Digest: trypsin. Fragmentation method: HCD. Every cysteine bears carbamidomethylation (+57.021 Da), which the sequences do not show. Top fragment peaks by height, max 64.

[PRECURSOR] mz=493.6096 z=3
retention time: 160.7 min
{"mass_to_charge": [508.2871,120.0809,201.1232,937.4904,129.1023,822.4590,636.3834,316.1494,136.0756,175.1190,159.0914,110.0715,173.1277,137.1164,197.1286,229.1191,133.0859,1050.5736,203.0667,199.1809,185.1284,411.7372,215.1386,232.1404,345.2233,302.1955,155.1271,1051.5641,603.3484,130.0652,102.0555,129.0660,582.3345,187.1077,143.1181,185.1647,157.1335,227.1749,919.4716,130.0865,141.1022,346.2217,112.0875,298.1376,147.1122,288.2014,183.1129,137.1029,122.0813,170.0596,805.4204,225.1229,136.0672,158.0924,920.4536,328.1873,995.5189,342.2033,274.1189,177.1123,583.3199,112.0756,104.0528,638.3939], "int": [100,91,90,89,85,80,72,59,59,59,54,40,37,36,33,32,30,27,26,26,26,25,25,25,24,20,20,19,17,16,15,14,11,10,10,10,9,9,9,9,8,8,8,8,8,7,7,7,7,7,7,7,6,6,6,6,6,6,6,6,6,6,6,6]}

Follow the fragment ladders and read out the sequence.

The precursor's neutral mass is 1477.807 Da, given m/z 493.6096 and charge 3+.

y series, reading in from the C-terminus, initial value water plus a proton (19.018):
y1 175.1190: +156.1012 = R
y2 232.1404: +57.0214 = G
y3 345.2233: +113.0829 = L/I
y4 508.2871: +163.0638 = Y
y5 636.3834: +128.0963 = K
y6 822.4590: +186.0756 = W
y7 937.4904: +115.0314 = D
y8 1050.5736: +113.0832 = L/I
What is left from the last y ion to MH+: 428.24 = a gap of unknown composition

b fragments, read from the N-terminus, starting with one proton (1.007):
b2 201.1232: +200.1159 = tentatively L/I + S, or T + V, order unknown
b3 316.1494: +115.0262 = D

Between the cleavages of b 316.1494 and y 1050.5736, by the precursor mass: 113.10 = L/I

Reading, N- to C-terminus: [gap 200.1159]DLLDWKYLGR (unresolved stretches are given as masses). Read L as L or I.

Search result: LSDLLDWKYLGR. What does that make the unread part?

LS accounts for the 200.1159 gap (calc. 200.116).
Its calculated mass is 1477.793 Da, and the precursor gives 1477.807.

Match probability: 99%
Annotation:
| m/z | ion |
|---|---|
| 112.09 | immonium R-NH3 |
| 136.08 | immonium Y |
| 158.09 | y1-NH3+ |
| 159.09 | immonium W |
| 173.13 | a2+ |
| 175.12 | y1+ |
| 183.11 | b2-H2O+ |
| 199.18 | int LL-CO |
| 201.12 | b2+ |
| 203.07 | int SD |
| 227.17 | int LL |
| 229.12 | int DL |
| 232.14 | y2+ |
| 298.14 | b3-H2O+ |
| 316.15 | b3+ |
| 342.20 | int DLL |
| 345.22 | y3+ |
| 411.74 | y6++ |
| 508.29 | y4+ |
| 582.33 | y9++ |
| 636.38 | y5+ |
| 822.46 | y6+ |
| 919.47 | y7-H2O+ |
| 920.45 | y7-NH3+ |
| 937.49 | y7+ |
| 1050.57 | y8+ |